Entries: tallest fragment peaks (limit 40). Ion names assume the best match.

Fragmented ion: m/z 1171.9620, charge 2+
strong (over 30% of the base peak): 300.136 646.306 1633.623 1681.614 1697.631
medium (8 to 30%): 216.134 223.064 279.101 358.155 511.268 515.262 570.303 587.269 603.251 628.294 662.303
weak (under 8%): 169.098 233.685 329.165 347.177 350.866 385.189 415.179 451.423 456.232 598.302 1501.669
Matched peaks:
279.101 y2
1697.631 y20
216.134 b2
347.177 b3
515.262 b5
646.306 b6
1633.623 y20-64
329.165 b3-18
628.294 b6-18
169.098 int. PA
300.136 int. MPA
Peptide matches:
- SKMPAMPPGGGGM[Oxidation]GGGMGGMGGMGME - 15%
- SKMPAMPPGGGGMGGGMGGM[Oxidation]GGMGME - 15%
- SKMPAMPPGGGGMGGGM[Oxidation]GGMGGMGME - 15%
- SKMPAMPPGGGGMGGGMGGMGGM[Oxidation]GME - 10%
Too few site-determining ions to place the modification firmly.
Precursor neutral mass: 2341.909 Da

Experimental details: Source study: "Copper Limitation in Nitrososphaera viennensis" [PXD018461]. Derived from Nitrososphaera viennensis EN76. Conditions of this sample: strain: EN76; material: cells; treatment: copper limitation (TETA chelator); time: 13 days; extract: TRIzol protein extract. Digestion: trypsin. The instrument was Q Exactive Plus. Note that fragments of known charge are reported as if singly charged.